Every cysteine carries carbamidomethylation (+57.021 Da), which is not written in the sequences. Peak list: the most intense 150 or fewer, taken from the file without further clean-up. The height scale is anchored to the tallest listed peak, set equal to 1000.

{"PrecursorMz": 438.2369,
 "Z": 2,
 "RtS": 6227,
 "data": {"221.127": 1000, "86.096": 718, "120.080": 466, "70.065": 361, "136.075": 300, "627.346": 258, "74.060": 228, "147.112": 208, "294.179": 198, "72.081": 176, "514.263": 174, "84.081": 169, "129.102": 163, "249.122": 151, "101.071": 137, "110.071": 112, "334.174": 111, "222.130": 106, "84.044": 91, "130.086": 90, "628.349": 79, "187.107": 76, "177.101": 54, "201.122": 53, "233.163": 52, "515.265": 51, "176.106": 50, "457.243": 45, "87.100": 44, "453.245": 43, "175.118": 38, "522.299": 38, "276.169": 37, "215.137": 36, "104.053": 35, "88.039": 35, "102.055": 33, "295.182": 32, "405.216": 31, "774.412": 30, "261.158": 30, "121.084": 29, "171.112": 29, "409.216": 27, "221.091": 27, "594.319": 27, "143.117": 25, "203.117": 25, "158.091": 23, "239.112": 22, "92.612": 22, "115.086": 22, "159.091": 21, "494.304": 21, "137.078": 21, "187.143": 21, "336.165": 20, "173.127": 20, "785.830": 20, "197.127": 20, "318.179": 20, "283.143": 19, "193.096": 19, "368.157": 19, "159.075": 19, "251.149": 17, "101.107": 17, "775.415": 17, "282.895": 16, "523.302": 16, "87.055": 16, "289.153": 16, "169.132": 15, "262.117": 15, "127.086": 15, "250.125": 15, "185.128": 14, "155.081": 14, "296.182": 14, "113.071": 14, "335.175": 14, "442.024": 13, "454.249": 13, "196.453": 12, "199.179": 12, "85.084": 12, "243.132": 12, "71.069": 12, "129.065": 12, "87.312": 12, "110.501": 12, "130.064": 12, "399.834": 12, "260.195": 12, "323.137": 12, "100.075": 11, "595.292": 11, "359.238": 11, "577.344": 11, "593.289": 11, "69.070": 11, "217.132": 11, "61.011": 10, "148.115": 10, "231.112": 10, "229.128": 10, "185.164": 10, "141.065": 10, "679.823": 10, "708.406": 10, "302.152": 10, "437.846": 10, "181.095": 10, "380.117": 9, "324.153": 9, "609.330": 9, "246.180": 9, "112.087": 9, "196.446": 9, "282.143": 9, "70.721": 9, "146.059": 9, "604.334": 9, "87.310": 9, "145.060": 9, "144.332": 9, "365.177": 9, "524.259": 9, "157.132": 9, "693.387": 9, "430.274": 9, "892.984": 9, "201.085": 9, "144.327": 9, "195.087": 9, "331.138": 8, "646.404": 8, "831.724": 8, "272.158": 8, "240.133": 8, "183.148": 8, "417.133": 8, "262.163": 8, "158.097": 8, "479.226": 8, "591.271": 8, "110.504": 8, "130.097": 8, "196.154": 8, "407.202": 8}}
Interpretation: TFLGYFK [firm]
Modifications: none | Formula: C45H62N8O10 | Intensity explained: 66% | Measured neutral mass: 874.459 Da | Order not shown by the fragments: none
Annotated peaks: a1 74.060; immonium K-17 84.081; immonium K-17+i 85.084; immonium L/I 86.096; immonium L/I+i 87.100; immonium K 101.107; immonium F 120.080; immonium F+i 121.084; y1-18 129.102; y1-17 130.086; immonium Y 136.075; immonium Y+i 137.078; int(LG-28) 143.117; y1 147.112; y1+i 148.115; int(LG) 171.112; int(GY-28) 193.096; int(GY) 221.091; a2 221.127; a2+i 222.130; b2-18 231.112; int(FL-28) 233.163; b2 249.122; b2+i 250.125; int(FL) 261.158; int(FL)+i 262.163; y2-18 276.169; y2 294.179; y2+i 295.182; y2+2i 296.182; int(FLG) 318.179; int(LGY) 334.174; int(LGY)+i 335.175; int(GYF) 368.157; y3 457.243; y4 514.263; y4+i 515.265; y5 627.346; y5+i 628.349; y6 774.412; y6+i 775.415

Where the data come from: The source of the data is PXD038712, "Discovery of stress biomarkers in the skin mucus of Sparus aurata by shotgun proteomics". This sample is of Sparus aurata origin. Experimental condition: material: skin mucus; treatment: repeated net-handling. Digested with trypsin. The mass spectrometer was Q Exactive.